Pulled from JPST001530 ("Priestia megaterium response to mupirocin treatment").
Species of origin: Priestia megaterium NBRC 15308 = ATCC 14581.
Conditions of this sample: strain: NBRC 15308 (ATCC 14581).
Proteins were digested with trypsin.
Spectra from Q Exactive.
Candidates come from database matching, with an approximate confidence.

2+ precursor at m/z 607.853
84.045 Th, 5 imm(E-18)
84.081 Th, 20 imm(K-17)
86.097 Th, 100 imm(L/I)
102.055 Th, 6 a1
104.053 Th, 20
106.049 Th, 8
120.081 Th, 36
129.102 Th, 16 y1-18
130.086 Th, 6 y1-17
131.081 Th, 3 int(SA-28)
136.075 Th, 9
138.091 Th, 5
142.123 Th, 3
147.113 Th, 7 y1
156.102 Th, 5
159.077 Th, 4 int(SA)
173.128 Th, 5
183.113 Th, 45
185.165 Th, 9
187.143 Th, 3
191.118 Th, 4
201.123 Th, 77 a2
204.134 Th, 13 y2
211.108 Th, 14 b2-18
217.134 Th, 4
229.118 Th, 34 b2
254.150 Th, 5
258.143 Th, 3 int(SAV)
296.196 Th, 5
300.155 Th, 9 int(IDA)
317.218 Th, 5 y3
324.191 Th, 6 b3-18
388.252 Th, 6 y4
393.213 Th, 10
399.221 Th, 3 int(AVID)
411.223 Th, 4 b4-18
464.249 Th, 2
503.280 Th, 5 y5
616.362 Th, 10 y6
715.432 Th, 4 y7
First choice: EVISAVIDAIGK
Probability: 99%
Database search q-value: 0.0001
Taxon: Priestia megaterium